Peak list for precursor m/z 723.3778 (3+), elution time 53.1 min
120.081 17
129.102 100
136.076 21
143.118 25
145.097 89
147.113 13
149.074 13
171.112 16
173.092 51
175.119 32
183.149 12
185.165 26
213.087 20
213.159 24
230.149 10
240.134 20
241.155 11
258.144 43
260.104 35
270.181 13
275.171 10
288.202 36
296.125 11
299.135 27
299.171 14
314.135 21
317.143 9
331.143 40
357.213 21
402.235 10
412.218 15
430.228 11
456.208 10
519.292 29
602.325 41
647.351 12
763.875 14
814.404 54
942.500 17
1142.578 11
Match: TASGIVIPDTAAEKPDQGEIR (75%); else TASGIVIPDAATEKPDQGEIR (15%)
What each peak is (top candidate):
int GI-CO 143.12
a2 145.10
int GI 171.11
b2 173.09
y1 175.12
int IV-CO 185.17
int PD 213.09
int IV 213.16
int EK-CO 230.15
int EK-H2O 240.13
int EK 258.14
int GIV 270.18
y2 288.20
int PDT-H2O 296.13
b4-H2O 299.14
int PDT 314.14
b4 317.14
int SGIV 357.21
a5 402.24
b5-H2O 412.22
b5 430.23
int PDTAA 456.21
y5 602.33
y14++ 763.88
y7 814.40
y8 942.50
y10 1142.58

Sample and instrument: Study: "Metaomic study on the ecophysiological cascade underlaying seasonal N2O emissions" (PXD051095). Sample details: organism: wastewater treatment plant microbial community; extract: total protein, tryptic peptides. The digest was prepared with trypsin. The peptide ions were fragmented by HCD; the mass spectrometer was Q Exactive Plus.